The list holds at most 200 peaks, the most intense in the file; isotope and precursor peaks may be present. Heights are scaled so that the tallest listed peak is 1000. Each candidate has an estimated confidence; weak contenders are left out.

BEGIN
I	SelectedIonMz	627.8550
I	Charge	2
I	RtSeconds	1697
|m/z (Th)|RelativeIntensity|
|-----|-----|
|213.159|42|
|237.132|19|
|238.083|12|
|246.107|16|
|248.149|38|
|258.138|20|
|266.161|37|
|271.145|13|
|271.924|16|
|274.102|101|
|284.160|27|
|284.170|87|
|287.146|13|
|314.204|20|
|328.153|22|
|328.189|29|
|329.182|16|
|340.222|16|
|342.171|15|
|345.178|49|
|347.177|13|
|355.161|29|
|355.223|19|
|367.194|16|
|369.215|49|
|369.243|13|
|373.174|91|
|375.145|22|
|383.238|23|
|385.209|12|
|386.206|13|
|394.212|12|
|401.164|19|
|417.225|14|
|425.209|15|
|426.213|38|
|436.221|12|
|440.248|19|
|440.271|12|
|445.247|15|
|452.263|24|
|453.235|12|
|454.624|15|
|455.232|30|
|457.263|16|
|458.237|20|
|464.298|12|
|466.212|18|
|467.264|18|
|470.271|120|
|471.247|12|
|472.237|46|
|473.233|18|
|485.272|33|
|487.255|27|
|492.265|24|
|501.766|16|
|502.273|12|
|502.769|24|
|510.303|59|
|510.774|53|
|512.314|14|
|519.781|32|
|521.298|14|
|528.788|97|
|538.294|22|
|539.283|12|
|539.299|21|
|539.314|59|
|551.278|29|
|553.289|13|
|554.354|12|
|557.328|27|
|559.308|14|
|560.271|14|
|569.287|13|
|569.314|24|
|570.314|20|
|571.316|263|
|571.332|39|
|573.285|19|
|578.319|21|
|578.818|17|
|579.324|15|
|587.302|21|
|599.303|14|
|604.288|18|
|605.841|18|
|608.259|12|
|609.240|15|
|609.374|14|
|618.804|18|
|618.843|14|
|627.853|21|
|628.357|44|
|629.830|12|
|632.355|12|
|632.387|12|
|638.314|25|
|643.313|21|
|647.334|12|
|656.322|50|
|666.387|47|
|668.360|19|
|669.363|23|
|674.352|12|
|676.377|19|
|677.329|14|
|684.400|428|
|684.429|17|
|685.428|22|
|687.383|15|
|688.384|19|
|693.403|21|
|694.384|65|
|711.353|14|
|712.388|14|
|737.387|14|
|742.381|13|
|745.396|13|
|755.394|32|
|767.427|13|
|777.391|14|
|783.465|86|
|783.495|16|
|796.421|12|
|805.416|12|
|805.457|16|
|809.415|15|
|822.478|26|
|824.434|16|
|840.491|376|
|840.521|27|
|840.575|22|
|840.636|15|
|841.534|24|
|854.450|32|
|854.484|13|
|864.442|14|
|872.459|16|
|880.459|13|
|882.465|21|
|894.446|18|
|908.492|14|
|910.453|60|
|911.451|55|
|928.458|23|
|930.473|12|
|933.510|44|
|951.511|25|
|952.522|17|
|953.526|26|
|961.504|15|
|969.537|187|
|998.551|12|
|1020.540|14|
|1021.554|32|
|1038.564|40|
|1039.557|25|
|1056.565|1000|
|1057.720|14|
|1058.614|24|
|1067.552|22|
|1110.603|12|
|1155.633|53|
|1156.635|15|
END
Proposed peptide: VVSEGVLTSVHK
Probability correct: 99%
Theoretical neutral mass: 1253.6980 Da
Precursor error: -2.0 ppm
Bond coverage: 10 of 11
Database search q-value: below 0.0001
Residues the ladder does not order: H11-K12
Ion assignments: 213.16 [internal-VL] | 237.13 [internal-VH] | 266.16 [y2-H2O] | 274.10 [internal-SEG] | 284.17 [y2] | 314.20 [internal-VLT] | 383.24 [y3] | 452.26 [y4-H2O] | 453.24 [y4-NH3] | 470.27 [y4] | 472.24 [b5] | 485.27 [y9^2] | 519.78 [y10-H2O^2] | 528.79 [y10^2] | 553.29 [b6-H2O] | 569.31 [y11-H2O^2] | 571.32 [b6] | 578.32 [y11^2] | 578.82 [y11^2 iso1] | 579.32 [y11^2 iso2] | 618.84 [p-H2O^2] | 627.85 [p^2] | 666.39 [b7-H2O] | 684.40 [b7] | 767.43 [b8-H2O] | 783.47 [y7] | 822.48 [y8-H2O] | 840.49 [y8] | 854.45 [b9-H2O] | 872.46 [b9] | 951.51 [y9-H2O] | 952.52 [y9-H2O iso1] | 953.53 [b10-H2O] | 969.54 [y9] | 1038.56 [y10-H2O] | 1056.57 [y10] | 1155.63 [y11] | 1156.64 [y11 iso1]

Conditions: enzyme=trypsin. What were the spectra measured on? timsTOF Pro.